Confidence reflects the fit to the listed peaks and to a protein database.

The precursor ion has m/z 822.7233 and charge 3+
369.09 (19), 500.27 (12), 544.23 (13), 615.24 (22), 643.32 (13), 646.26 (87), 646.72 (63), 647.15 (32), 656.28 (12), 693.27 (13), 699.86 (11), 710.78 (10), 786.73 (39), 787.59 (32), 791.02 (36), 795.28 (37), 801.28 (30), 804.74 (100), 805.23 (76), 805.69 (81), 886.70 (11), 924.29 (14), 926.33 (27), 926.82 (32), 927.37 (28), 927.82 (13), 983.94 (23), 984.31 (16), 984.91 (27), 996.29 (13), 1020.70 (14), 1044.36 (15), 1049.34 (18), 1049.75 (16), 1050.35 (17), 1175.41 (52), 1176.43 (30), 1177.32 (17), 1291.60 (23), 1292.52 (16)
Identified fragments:
| m/z | ion |
|---|---|
| 369.09 | y(3) +PPR |
| 500.27 | y(4) +M |
| 656.28 | y(6) +GV |
| 1291.60 | y(11) |
| 646.26 | y(11)(2+) |
| 926.82 | y(16)(2+) |
| 1020.70 | y(18)(2+) +GM |
| 615.24 | b(8) |
| 1044.36 | b(12) |
| 1175.41 | b(13) +M |
| 983.94 | b(20)(2+) |
| 1049.34 | b(21)(2+) +M |
| 801.28 | y(7)-H2O |
| 1176.43 | b(13) iso1 |
| 1292.52 | y(11) iso1 |
Assignment: AAAAAAGMPGQFMPPMFYGVMPPR [90%]
Modifications: none
Formula: C112H168N28O27S4
Monoisotopic mass: 2465.1517 Da
Mass error: -1.5 ppm
Matched intensity: 35%
Bond coverage: 7 of 23
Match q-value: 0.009
Protein match: Polyadenylate-binding protein, cytoplasmic and nuclear (PAB1, P04147)
Position in protein: 426-449
Species: Saccharomyces cerevisiae
Measured neutral mass: 2465.148 Da
Order taken from the database: G7-M8, P9-F12, P14-Y18, G19-V20, P22-R24

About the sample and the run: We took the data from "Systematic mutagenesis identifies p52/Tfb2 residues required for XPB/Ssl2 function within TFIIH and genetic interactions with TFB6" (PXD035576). Organism(s): Saccharomyces cerevisiae. Sample conditions: material: Rad3-protein A immunoprecipitate (TFIIH) from whole-cell extract; medium: CSM minus leucine; extract: IgG pull-down, TEV elution, trypsin digest. Protease: trypsin. Instrument = Orbitrap Eclipse. Fragment m/z values are accurate only to about 0.5.